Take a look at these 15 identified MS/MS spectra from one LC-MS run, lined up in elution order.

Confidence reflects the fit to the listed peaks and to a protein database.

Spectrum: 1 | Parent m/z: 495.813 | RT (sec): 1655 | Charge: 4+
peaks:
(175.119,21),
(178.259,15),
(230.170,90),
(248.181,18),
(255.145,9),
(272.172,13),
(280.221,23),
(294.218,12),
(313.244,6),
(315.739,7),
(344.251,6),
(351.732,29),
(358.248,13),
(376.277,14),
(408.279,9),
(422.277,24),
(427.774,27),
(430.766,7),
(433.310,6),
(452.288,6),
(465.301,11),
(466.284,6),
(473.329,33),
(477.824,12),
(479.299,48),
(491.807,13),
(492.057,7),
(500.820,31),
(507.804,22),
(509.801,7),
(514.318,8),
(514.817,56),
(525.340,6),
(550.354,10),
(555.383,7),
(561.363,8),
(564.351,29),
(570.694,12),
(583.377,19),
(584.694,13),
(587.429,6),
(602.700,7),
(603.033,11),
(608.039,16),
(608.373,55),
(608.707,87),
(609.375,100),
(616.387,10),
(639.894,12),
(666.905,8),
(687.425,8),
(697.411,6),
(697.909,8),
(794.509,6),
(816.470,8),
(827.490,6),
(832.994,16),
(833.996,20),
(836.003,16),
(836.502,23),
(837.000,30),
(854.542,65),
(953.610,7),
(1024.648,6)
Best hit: (tmt)-K(tmt)DASASAASK(tmt)K(tmt) (0.90)
Explained peaks: 230.170 (tag ion); 294.218 (b1²⁺); 351.732 (b2²⁺); 376.277 (y1); 430.766 (b4²⁺); 466.284 (b5²⁺); 509.801 (b6²⁺); 525.340 (y6²⁺); 587.429 (b1); 639.894 (y9²⁺); 697.411 (y10²⁺); 697.909 (y10²⁺ isotope)

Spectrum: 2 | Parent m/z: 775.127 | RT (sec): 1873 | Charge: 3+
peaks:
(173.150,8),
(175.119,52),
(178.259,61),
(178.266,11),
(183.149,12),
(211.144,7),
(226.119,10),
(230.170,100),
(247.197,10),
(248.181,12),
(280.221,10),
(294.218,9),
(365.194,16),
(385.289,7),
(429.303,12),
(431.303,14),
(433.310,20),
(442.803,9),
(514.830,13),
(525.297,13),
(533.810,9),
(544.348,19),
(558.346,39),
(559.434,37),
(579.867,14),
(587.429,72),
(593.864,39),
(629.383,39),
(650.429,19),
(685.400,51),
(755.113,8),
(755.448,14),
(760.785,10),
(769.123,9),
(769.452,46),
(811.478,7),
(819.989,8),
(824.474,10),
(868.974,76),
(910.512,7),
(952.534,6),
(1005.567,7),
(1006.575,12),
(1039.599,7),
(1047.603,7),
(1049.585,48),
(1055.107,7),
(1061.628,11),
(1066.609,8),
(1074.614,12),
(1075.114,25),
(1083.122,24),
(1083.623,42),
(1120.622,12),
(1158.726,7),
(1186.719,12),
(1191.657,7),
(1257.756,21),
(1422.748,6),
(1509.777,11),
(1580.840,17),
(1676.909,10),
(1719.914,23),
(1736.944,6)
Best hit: (tmt)-K(tmt)PLSSGSAAPQRPIATQR (0.90)
Explained peaks: 175.119 (y1); 183.149 (internal PL-CO); 211.144 (internal PL); 226.119 (internal PQ); 230.170 (tag ion); 294.218 (b1²⁺); 442.803 (b4²⁺); 514.830 (b6²⁺); 525.297 (y9-NH3²⁺); 533.810 (y9²⁺); 558.346 (b7²⁺); 559.434 (a1); 587.429 (b1); 593.864 (b8²⁺); 629.383 (b9²⁺); 685.400 (y6); 769.123 (precursor-H2O³⁺); 769.452 (precursor-NH3³⁺); 811.478 (b12-NH3²⁺); 819.989 (b12²⁺); 824.474 (y7-NH3); 868.974 (y17²⁺); 952.534 (y8-NH3); 1049.585 (y9-NH3); 1066.609 (y9); 1120.622 (y10-NH3); 1158.726 (a8); 1186.719 (b8); 1191.657 (y11-NH3); 1257.756 (b9); 1422.748 (y14-NH3); 1509.777 (y15-NH3); 1719.914 (y17-NH3); 1736.944 (y17)

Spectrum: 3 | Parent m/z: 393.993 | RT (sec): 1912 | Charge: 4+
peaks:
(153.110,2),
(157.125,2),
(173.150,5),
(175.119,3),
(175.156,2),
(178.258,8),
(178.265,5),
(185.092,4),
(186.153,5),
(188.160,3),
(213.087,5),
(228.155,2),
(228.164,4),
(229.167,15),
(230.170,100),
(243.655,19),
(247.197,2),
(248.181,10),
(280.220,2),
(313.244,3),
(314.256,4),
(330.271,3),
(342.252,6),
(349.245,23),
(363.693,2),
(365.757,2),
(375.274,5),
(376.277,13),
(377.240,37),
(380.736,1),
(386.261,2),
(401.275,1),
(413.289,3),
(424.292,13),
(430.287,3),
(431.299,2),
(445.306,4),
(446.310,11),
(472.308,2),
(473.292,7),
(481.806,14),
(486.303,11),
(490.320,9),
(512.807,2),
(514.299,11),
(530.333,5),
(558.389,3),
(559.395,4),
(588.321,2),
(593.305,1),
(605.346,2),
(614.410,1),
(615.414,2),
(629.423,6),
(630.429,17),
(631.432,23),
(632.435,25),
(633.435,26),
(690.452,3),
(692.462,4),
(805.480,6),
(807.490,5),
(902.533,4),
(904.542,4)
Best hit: (tmt)-FHPDK(tmt)NK(tmt) (0.99)
Explained peaks: 230.170 (tag ion); 349.245 (a1); 363.693 (b4²⁺); 376.277 (y1); 377.240 (b1); 424.292 (y3²⁺); 472.308 (y2-H2O); 473.292 (y2-NH3); 481.806 (y4²⁺); 486.303 (a2); 490.320 (y2); 514.299 (b2); 530.333 (y5²⁺)

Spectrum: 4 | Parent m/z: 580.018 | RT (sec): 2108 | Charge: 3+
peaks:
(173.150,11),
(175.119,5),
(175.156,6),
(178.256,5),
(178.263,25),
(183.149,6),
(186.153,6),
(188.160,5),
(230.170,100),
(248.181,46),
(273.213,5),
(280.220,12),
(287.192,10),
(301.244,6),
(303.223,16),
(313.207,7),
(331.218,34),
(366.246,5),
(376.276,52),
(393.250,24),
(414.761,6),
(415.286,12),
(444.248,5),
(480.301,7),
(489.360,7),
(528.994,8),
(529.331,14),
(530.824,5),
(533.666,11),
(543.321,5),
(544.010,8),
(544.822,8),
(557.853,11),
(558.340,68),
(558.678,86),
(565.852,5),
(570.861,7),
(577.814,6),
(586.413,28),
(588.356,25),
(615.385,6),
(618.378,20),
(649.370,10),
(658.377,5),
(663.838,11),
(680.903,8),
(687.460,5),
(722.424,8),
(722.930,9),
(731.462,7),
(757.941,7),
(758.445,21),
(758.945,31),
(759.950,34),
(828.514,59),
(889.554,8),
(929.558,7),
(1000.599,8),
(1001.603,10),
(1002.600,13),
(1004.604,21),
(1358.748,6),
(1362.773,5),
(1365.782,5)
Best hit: (tmt)-K(tmt)M(ox)DTTTPLK(tmt) (0.90)
Explained peaks: 230.170 (tag ion); 376.276 (y1); 489.360 (y2); 586.413 (y3); 687.460 (y4); 889.554 (y6); 1362.773 (b8)

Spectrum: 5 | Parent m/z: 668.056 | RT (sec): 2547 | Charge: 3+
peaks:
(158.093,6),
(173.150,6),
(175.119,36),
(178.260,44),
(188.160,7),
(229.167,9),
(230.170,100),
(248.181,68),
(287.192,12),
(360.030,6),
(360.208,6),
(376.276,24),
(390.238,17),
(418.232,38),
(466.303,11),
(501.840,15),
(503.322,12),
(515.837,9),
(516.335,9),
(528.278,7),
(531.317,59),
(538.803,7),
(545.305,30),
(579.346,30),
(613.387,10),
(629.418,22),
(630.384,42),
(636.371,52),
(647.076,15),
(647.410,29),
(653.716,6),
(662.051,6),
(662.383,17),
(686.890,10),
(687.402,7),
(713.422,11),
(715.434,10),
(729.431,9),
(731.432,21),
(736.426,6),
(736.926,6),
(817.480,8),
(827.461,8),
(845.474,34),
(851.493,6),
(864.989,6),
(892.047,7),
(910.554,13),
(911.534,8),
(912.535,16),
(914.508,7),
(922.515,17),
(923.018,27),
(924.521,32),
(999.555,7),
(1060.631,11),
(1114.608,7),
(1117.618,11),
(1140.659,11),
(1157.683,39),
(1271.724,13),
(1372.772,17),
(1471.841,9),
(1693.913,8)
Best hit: (tmt)-GMIVTNPGTK(tmt)PSSVR (0.99)
Protein's organism: Cricetulus griseus
Explained peaks: 158.093 (y1-NH3); 175.119 (y1); 230.170 (tag ion); 287.192 (b1); 390.238 (a2); 418.232 (b2); 503.322 (a3); 516.335 (internal GTK(tmt)); 528.278 (y5-NH3); 531.317 (b3); 545.305 (y5); 579.346 (y9²⁺); 613.387 (internal PGTK(tmt)); 630.384 (b4); 636.371 (y10²⁺); 662.051 (precursor-H2O³⁺); 662.383 (precursor-NH3³⁺); 686.890 (y11²⁺); 713.422 (b5-H2O); 729.431 (b10²⁺); 731.432 (b5); 736.426 (y12²⁺); 736.926 (y12²⁺ isotope); 817.480 (a6); 827.461 (b6-H2O); 845.474 (b6); 864.989 (b13²⁺); 924.521 (b7-H2O); 999.555 (b8); 1060.631 (y8); 1140.659 (y9-NH3); 1157.683 (y9); 1271.724 (y10); 1372.772 (y11); 1471.841 (y12)

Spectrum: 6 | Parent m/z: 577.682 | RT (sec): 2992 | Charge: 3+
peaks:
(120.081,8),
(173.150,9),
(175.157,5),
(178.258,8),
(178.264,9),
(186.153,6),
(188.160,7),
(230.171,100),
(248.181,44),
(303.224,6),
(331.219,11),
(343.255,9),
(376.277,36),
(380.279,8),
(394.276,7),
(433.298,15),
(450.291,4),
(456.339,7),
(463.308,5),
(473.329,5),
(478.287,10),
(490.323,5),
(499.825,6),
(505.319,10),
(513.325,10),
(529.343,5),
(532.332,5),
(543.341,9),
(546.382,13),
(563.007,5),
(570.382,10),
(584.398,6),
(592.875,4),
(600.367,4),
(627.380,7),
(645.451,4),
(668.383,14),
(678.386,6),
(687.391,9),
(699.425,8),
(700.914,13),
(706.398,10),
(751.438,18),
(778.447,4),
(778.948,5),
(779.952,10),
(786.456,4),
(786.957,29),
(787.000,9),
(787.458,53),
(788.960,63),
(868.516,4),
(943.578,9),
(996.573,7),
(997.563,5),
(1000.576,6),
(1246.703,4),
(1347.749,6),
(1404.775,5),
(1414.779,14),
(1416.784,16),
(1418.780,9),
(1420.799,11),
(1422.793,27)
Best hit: (tmt)-TFVEK(tmt)YEK(tmt) (0.99)
Protein's organism: Cricetulus griseus
Explained peaks: 120.081 (Imm-F); 230.171 (tag ion); 303.224 (a1); 331.219 (b1); 376.277 (y1); 450.291 (a2); 478.287 (b2); 505.319 (y2); 513.325 (y4²⁺); 532.332 (b5²⁺); 627.380 (y6²⁺); 668.383 (y3); 678.386 (b7²⁺); 700.914 (y7²⁺); 706.398 (b4)

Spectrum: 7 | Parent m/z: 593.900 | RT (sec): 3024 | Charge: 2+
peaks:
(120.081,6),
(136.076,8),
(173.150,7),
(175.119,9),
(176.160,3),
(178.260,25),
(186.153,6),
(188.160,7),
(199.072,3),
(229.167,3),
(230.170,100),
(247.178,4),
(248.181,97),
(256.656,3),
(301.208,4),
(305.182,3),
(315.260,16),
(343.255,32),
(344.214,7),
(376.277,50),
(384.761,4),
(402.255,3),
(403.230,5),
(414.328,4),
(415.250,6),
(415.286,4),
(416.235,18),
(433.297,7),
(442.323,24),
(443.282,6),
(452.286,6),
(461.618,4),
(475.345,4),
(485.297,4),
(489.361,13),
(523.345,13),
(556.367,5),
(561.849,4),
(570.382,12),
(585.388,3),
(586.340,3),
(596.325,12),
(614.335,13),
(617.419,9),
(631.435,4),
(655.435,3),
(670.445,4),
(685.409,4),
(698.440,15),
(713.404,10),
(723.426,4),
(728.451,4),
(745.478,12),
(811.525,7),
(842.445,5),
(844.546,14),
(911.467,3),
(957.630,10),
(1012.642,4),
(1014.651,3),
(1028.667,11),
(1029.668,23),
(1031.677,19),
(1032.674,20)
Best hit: (tmt)-NVLVVGK(tmt) (0.90)
Explained peaks: 230.170 (tag ion); 344.214 (b1); 376.277 (y1); 415.286 (a2); 433.297 (y2); 443.282 (b2); 556.367 (b3); 585.388 (precursor-NH3²⁺); 631.435 (y4); 655.435 (b4); 811.525 (b6)

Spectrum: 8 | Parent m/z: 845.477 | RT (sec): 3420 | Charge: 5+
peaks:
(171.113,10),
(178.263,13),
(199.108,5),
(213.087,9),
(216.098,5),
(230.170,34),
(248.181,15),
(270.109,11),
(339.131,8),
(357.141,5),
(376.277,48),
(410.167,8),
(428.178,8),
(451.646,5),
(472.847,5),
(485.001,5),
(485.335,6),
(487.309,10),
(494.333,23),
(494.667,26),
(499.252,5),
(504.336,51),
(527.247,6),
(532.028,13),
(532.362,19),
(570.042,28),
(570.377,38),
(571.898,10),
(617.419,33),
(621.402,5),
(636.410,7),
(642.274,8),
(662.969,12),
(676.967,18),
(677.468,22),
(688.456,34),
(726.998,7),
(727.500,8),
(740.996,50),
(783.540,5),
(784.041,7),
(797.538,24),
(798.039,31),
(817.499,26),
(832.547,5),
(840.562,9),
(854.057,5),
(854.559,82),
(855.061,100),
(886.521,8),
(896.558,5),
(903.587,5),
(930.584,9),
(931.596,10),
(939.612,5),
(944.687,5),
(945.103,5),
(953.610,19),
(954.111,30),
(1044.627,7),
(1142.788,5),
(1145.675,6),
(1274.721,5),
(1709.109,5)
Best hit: (tmt)-K(tmt)K(tmt)PTPIQLNPTPDGSAVNGTSSAETNLEALQK(tmt) (0.99)
Protein's organism: Cricetulus griseus
Explained peaks: 171.113 (internal AV); 199.108 (internal PT); 213.087 (internal PD); 216.098 (internal TN); 230.170 (tag ion); 270.109 (internal PDG); 357.141 (internal PDGS); 376.277 (y1); 428.178 (internal PDGSA); 451.646 (b6³⁺); 472.847 (b2²⁺); 487.309 (y2-NH3); 494.333 (b7³⁺); 494.667 (b7³⁺ isotope); 504.336 (y2); 527.247 (internal PDGSAV); 532.028 (b8³⁺); 532.362 (b8³⁺ isotope); 570.042 (b9³⁺); 570.377 (b9³⁺ isotope); 571.898 (b4²⁺); 617.419 (y3); 676.967 (b6²⁺); 677.468 (b6²⁺ isotope); 688.456 (y4); 740.996 (b7²⁺); 797.538 (b8²⁺); 798.039 (b8²⁺ isotope); 817.499 (y5); 854.559 (b9²⁺); 855.061 (b9²⁺ isotope); 930.584 (y6); 931.596 (y6 isotope); 944.687 (b2); 945.103 (b11-NH3²⁺); 953.610 (b11²⁺); 954.111 (b11²⁺ isotope); 1044.627 (y7); 1142.788 (b4); 1145.675 (y8); 1274.721 (y9)

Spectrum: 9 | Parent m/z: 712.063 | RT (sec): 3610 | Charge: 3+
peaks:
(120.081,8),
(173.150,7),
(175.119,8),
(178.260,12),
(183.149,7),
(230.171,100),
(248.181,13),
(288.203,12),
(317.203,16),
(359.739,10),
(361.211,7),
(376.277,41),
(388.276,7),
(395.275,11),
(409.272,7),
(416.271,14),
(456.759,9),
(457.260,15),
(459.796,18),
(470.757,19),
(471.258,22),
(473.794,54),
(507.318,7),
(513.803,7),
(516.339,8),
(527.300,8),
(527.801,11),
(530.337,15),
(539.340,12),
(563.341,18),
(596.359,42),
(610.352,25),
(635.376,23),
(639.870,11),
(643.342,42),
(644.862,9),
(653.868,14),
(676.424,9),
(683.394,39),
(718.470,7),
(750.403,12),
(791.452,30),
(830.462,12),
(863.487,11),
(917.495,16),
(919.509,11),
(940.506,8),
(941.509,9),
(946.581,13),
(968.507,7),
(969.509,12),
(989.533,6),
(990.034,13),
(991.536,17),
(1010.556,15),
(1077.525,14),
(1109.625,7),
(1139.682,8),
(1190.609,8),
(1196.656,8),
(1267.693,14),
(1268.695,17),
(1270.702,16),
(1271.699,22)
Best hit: (tmt)-RAPEQELLPLDPEEIR (0.90)
Explained peaks: 175.119 (y1); 230.171 (tag ion); 288.203 (y2); 470.757 (b6²⁺); 471.258 (b6²⁺ isotope); 527.300 (b7²⁺); 643.342 (y5); 940.506 (b6); 941.509 (b6 isotope); 968.507 (y8)

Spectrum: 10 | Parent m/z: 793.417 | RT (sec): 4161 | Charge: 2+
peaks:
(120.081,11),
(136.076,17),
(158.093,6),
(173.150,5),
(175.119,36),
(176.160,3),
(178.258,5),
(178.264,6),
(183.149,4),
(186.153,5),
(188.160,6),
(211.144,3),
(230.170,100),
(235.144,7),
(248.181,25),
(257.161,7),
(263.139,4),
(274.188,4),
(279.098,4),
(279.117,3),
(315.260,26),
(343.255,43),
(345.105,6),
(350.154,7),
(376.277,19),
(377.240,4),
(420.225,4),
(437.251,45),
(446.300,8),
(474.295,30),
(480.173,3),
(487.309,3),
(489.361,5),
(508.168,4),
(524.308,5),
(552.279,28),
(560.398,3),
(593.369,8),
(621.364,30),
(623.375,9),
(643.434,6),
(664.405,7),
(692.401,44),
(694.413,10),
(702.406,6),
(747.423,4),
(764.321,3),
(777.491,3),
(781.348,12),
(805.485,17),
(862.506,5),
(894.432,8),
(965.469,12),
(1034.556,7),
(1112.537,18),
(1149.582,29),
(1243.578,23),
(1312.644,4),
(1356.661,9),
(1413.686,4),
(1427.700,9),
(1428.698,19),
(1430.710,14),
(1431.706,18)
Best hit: (tmt)-LMFAIGGDDYVR (0.99)
Protein's organism: Cricetulus griseus
Explained peaks: 120.081 (Imm-F); 136.076 (Imm-Y); 158.093 (y1-NH3); 175.119 (y1); 230.170 (tag ion); 235.144 (internal YV-CO); 257.161 (y2-NH3); 263.139 (internal YV); 274.188 (y2); 279.098 (internal DY); 279.117 (internal MF); 315.260 (a1); 343.255 (b1); 345.105 (internal GGDD); 350.154 (internal MFA); 420.225 (y3-NH3); 437.251 (y3); 446.300 (a2); 474.295 (b2); 552.279 (y4); 593.369 (a3); 621.364 (b3); 664.405 (a4); 692.401 (b4); 764.321 (y7-NH3); 777.491 (a5); 781.348 (y7); 805.485 (b5); 862.506 (b6); 894.432 (y8); 965.469 (y9); 1034.556 (b8); 1112.537 (y10); 1149.582 (b9); 1243.578 (y11); 1312.644 (b10)

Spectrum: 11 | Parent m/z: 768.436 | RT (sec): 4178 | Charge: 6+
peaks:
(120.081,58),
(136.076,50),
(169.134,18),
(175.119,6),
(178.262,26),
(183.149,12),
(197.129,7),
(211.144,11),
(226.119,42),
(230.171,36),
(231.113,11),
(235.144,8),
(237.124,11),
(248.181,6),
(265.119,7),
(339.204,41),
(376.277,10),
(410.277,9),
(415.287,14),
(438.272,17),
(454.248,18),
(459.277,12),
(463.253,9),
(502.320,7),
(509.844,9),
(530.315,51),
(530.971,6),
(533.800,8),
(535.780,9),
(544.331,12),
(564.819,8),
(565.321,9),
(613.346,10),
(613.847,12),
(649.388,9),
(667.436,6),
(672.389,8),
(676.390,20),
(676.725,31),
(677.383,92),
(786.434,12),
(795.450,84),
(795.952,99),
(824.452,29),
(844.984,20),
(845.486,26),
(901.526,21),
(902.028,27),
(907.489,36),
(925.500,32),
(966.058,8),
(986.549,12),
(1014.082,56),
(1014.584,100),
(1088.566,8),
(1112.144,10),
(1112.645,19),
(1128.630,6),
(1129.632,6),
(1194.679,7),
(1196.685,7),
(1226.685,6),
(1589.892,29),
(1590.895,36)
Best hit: (tmt)-AASAFFTYVSLNQEGK(tmt)PLPVPQLVPETEDEK(tmt)K(tmt)R (0.90)
Protein's organism: Cricetulus griseus
Explained peaks: 120.081 (Imm-F); 136.076 (Imm-Y); 169.134 (internal PV-CO); 175.119 (y1); 183.149 (internal PL-CO); 197.129 (internal PV); 211.144 (internal PL); 226.119 (internal PQ); 230.171 (tag ion); 237.124 (internal TY-CO); 265.119 (internal TY); 339.204 (internal PQL); 415.287 (internal GK(tmt)); 438.272 (internal VPQL); 459.277 (b3); 463.253 (internal YVSL); 502.320 (a4); 509.844 (y4²⁺); 530.315 (b4); 544.331 (internal EGK(tmt)); 649.388 (a5); 672.389 (internal QEGK(tmt)); 676.390 (y13³⁺); 676.725 (y13³⁺ isotope); 677.383 (b5); 795.450 (y9²⁺); 795.952 (y9²⁺ isotope); 824.452 (b6); 844.984 (y10²⁺); 845.486 (y10²⁺ isotope); 901.526 (y11²⁺); 902.028 (y11²⁺ isotope); 907.489 (b7-H2O); 925.500 (b7); 1014.082 (y13²⁺); 1014.584 (y13²⁺ isotope); 1088.566 (b8); 1112.144 (y15²⁺); 1112.645 (y15²⁺ isotope); 1589.892 (y9); 1590.895 (y9 isotope)

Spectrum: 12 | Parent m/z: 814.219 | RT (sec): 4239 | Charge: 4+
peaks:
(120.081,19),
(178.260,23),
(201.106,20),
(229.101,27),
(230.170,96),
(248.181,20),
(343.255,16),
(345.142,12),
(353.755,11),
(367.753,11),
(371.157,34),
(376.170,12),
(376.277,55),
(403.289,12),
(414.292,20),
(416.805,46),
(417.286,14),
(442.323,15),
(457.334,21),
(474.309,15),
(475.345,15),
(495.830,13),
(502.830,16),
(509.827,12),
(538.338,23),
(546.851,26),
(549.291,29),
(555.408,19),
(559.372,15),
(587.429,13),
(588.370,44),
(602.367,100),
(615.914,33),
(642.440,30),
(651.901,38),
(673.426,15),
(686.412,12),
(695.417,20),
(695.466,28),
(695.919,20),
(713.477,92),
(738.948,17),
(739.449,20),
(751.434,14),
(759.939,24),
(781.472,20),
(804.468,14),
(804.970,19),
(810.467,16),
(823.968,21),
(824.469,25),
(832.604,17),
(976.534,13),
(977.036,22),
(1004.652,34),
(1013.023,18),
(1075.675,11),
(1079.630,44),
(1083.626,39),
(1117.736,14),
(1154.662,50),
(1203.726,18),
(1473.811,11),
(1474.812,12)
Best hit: (tmt)-K(tmt)FVGGAGQVSEQMMDLLGDK(tmt)VK(tmt) (0.99)
Explained peaks: 120.081 (Imm-F); 230.170 (tag ion); 345.142 (internal SEQ); 367.753 (b2²⁺); 376.277 (y1); 416.805 (y3²⁺); 417.286 (b3²⁺); 457.334 (y2-H2O); 474.309 (b5²⁺); 475.345 (y2); 502.830 (y5²⁺); 509.827 (b6²⁺); 538.338 (b7²⁺); 559.372 (y6²⁺); 587.429 (b1); 602.367 (b8²⁺); 615.914 (y7²⁺); 651.901 (b9²⁺); 673.426 (y8²⁺); 686.412 (b10-H2O²⁺); 695.417 (b10²⁺); 695.919 (b10²⁺ isotope); 738.948 (y9²⁺); 739.449 (y9²⁺ isotope); 759.939 (b11²⁺); 804.468 (y10²⁺); 804.970 (y10²⁺ isotope); 823.968 (b12²⁺); 824.469 (b12²⁺ isotope); 832.604 (y3); 976.534 (y13²⁺); 977.036 (y13²⁺ isotope); 1004.652 (y5); 1075.675 (b7); 1117.736 (y6); 1203.726 (b8)

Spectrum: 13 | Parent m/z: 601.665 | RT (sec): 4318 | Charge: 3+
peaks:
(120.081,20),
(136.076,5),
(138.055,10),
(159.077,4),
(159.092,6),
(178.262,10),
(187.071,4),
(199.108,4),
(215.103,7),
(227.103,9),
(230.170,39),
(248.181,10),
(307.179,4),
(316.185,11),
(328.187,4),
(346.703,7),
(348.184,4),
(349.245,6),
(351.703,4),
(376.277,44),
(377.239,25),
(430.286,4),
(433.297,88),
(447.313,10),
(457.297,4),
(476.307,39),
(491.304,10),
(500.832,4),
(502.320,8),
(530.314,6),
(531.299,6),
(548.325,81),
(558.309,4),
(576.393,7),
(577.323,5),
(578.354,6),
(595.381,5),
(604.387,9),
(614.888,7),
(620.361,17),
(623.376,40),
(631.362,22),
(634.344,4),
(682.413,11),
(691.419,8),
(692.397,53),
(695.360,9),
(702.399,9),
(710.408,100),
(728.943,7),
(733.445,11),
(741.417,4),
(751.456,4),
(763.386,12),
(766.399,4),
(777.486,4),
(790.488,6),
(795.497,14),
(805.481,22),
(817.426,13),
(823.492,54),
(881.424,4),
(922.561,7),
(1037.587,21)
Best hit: (tmt)-TVM(ox)GEFAAFLDK(tmt) (0.90)
Explained peaks: 120.081 (Imm-F); 230.170 (tag ion); 376.277 (y1); 430.286 (b2); 491.304 (y2); 577.323 (b3); 604.387 (y3); 634.344 (b4); 733.445 (y4-H2O); 751.456 (y4); 763.386 (b5)

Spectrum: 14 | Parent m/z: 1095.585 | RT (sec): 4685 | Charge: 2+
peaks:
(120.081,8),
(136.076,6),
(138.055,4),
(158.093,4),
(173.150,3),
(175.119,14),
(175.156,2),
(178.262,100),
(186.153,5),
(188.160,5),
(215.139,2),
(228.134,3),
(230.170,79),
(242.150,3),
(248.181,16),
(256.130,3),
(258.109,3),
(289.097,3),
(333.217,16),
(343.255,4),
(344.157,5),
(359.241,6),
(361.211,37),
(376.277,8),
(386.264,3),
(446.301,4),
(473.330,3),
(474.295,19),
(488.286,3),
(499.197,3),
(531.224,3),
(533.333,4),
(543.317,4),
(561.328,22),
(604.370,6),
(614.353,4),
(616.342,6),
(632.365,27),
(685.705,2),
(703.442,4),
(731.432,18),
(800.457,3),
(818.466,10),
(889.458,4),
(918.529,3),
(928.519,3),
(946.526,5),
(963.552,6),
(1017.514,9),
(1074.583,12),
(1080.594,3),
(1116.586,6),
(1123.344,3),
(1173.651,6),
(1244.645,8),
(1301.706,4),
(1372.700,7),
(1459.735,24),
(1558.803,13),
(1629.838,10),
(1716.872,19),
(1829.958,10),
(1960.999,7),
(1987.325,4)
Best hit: (tmt)-MLSAVSQQVQC(cam)IQEALR (0.99)
Explained peaks: 158.093 (y1-NH3); 175.119 (y1); 228.134 (internal QV); 230.170 (tag ion); 242.150 (internal IQ); 258.109 (internal QE); 289.097 (internal QC(cam)); 333.217 (a1); 344.157 (internal SQQ); 359.241 (y3); 361.211 (b1); 446.301 (a2); 474.295 (b2); 488.286 (y4); 531.224 (internal C(cam)IQE); 533.333 (a3); 543.317 (b3-H2O); 561.328 (b3); 604.370 (a4); 614.353 (b4-H2O); 616.342 (y5); 632.365 (b4); 703.442 (a5); 731.432 (b5); 800.457 (b6-H2O); 818.466 (b6); 889.458 (y7); 918.529 (a7); 928.519 (b7-H2O); 946.526 (b7); 1017.514 (y8); 1074.583 (b8); 1116.586 (y9); 1173.651 (b9); 1244.645 (y10); 1301.706 (b10); 1372.700 (y11); 1459.735 (y12); 1558.803 (y13); 1629.838 (y14); 1716.872 (y15); 1829.958 (y16)

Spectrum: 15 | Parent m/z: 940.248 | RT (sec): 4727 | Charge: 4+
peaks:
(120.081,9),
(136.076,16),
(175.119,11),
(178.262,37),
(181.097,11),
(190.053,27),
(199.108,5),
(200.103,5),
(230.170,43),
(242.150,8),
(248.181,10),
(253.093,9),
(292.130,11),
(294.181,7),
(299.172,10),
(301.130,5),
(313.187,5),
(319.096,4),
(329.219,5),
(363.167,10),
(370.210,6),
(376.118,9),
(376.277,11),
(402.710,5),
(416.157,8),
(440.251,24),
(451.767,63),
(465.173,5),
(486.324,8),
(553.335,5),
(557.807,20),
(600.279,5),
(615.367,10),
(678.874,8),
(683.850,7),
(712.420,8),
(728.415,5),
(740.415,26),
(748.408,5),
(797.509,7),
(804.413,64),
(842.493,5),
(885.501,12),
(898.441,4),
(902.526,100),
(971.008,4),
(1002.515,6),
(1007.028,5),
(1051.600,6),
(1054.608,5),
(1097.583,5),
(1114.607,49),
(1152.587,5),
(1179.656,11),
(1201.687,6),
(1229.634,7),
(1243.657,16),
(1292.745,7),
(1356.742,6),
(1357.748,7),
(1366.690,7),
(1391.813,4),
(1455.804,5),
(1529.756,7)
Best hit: (ac)-M(ox)EGAK(tmt)PTLQLVYQAVQALYHDPDPSGK(tmt)ER (0.99)
Protein's organism: Cricetulus griseus
Explained peaks: 136.076 (Imm-Y); 175.119 (y1); 181.097 (internal PT-H2O); 190.053 (b1); 199.108 (internal PT); 200.103 (internal QA); 230.170 (tag ion); 242.150 (internal LQ); 253.093 (internal HD); 292.130 (internal YQ); 299.172 (internal QAV); 301.130 (internal YH); 313.187 (internal QAL); 319.096 (b2); 363.167 (internal YQA); 370.210 (internal AVQA); 376.118 (b3); 402.710 (b5²⁺); 416.157 (internal YHD); 440.251 (internal PTLQ); 451.767 (y6²⁺); 465.173 (internal HDPD); 486.324 (internal GAK(tmt)); 553.335 (internal PTLQL); 557.807 (y8²⁺); 615.367 (internal EGAK(tmt)); 678.874 (b10²⁺); 683.850 (y10²⁺); 728.415 (b11²⁺); 740.415 (b5-CH4SO); 804.413 (b5); 885.501 (y6-NH3); 902.526 (y6); 971.008 (y15²⁺); 1002.515 (b7); 1051.600 (b8-CH4SO); 1097.583 (b8-H2O); 1114.607 (y8); 1179.656 (b9-CH4SO); 1229.634 (y9); 1243.657 (b9); 1292.745 (b10-CH4SO); 1356.742 (b10); 1357.748 (b10 isotope); 1366.690 (y10); 1391.813 (b11-CH4SO); 1455.804 (b11); 1529.756 (y11)

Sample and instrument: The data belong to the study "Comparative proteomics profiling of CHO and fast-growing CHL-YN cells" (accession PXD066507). The sample was obtained from Cricetulus griseus. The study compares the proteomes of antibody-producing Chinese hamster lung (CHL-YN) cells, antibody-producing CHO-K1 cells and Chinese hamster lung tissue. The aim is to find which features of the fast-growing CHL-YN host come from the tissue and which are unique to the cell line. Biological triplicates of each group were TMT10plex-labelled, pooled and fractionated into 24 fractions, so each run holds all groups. Digestion: trypsin. Setup: Orbitrap Fusion Lumos, HCD.